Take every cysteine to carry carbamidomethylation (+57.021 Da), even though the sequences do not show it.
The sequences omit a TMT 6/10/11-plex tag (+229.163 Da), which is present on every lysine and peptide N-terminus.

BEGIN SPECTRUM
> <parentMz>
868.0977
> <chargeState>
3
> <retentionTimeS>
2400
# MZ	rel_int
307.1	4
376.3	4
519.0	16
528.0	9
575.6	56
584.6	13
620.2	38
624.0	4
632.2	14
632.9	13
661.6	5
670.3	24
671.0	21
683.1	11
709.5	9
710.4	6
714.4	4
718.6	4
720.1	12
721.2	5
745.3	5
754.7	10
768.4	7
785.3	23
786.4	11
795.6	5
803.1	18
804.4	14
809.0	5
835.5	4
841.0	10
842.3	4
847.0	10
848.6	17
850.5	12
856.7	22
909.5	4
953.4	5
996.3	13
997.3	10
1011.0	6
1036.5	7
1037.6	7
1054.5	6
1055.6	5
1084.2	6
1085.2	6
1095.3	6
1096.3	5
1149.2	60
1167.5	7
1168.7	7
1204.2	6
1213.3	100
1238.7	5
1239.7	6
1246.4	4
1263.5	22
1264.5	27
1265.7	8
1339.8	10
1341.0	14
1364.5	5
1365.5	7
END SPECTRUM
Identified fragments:
307.1 y2 +QC
720.1 y5 +HM(+15.99)E
996.3 y7 +FE
1095.3 y8 +V
1263.5 y10 +PA
632.2 y10++
1364.5 y11 +T
683.1 y11++
909.5 y16++
714.4 b4
785.3 b5 +A
953.4 b7 +PA
1054.5 b8 +T
1167.5 b9 +I
1238.7 b10 +A
620.2 b10++
1339.8 b11 +T
670.3 b11++
754.7 b13++ +PA
804.4 b14++ +V
1084.2 b18++
1246.4 y10-NH3
1036.5 b8-H2O
745.3 b13-H2O++
721.2 y5 13C
786.4 b5 13C
997.3 y7 13C
1096.3 y8 13C
Call: IIEEAPATIATPAVFEHM(+15.99)EQC
ID confidence: very strong
Modified residues: oxidation on M18 | Source protein: Acetyl-CoA carboxylase 1 (ACACA, Q13085) | Position in protein: 387-407 | Taxon: Homo sapiens | Neutral mass: 2601.271 Da | Termini: one end was not made by the enzyme | Stretches of unproven order: I1-E4, P6-A7, P12-A13, F15-E16, H17-M18, Q20-C21

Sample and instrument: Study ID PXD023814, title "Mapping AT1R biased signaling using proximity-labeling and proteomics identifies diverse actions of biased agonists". The sample was sourced from Homo sapiens. Recorded for this sample: material: cells (streptavidin-enriched proximity-labeled proteins); genotype: doxycycline-inducible AT1R-APEX overexpression; extract: biotin-streptavidin enrichment; method: TMT multiplexed labeling, Orbitrap. The proteins were cleaved with trypsin. Tandem mass spectra were obtained by CID. Expect fragment mass errors of up to 0.5 m/z.